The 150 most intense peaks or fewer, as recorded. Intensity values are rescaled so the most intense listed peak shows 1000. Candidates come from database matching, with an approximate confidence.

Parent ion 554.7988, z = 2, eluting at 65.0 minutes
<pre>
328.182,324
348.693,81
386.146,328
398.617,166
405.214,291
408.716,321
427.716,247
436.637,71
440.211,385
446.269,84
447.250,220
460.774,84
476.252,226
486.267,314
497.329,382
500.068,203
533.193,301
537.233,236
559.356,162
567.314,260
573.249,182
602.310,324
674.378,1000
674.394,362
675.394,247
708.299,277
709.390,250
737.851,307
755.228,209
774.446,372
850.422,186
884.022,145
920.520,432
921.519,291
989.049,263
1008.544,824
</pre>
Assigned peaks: 446.269 is y3 +WLK, 559.356 is y4 +L, 674.394 is y5 +D, 920.520 is y7 +FV, 460.774 is y7++, 675.394 is y5 isotope, 921.519 is y7 isotope
Plausible peptides:
* TSFVDLWLK (0.80)
Neutral mass: 1107.583 Da

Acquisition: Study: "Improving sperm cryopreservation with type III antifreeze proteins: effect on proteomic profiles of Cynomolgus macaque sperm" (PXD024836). Sample details: organism: Macaca fascicularis; material: sperm. For digestion, trypsin was used. Source instrument: timsTOF Pro.